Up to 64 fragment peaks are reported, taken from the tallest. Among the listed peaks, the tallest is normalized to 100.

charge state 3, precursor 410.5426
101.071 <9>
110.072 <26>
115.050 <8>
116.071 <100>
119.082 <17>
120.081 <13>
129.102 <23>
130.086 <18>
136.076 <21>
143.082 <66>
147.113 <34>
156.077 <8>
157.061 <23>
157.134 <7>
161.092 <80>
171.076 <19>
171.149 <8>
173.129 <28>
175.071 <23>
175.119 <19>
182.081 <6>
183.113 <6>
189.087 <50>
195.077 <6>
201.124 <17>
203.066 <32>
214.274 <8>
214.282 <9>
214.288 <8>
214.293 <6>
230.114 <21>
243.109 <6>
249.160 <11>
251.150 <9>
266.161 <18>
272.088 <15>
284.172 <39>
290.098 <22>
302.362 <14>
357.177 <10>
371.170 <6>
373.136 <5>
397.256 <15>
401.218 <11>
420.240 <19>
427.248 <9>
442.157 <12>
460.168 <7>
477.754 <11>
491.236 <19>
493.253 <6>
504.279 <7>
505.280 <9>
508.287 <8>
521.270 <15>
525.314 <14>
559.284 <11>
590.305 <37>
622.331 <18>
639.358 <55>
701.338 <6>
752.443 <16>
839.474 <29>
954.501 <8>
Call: STSDSLNQLHK
Match confidence: 99%
Lower-ranked matches: none found
Molecular formula: C50H84N16O20; Precursor mass error: +1.0 ppm; Explained intensity: 58%; Source protein: Coiled coil domain protein (ceg25, A0A378K4X2); Location: 219-229; Protein's organism: Legionella pneumophila; Observed mass: 1228.606 Da; Order not fixed by the main ion series: S1-T2
Matched peaks: 101.071 [imm. Q], 110.072 [imm. H], 129.102 [y1-H2O], 130.086 [y1-NH3], 147.113 [y1], 161.092 [a2], 171.076 [b2-H2O], 173.129 [internal SL-CO], 175.071 [internal SD-CO], 183.113 [internal SL-H2O], 189.087 [b2], 201.124 [internal SL], 203.066 [internal SD], 243.109 [internal NQ], 251.150 [internal LH], 266.161 [y2-H2O], 272.088 [internal SDS-H2O], 284.172 [y2], 290.098 [internal SDS], 373.136 [b4-H2O], 397.256 [y3], 420.240 [y7²⁺], 460.168 [b5-H2O], 477.754 [y8²⁺], 493.253 [internal NQLH], 508.287 [y4-NH3], 521.270 [y9²⁺], 525.314 [y4], 622.331 [y5-NH3], 639.358 [y5], 752.443 [y6], 839.474 [y7], 954.501 [y8]

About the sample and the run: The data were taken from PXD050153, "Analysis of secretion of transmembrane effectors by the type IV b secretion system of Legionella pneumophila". The biological material was derived from Legionella pneumophila. The sample was digested using trypsin. Spectra were acquired by HCD fragmentation; the instrument was Q Exactive.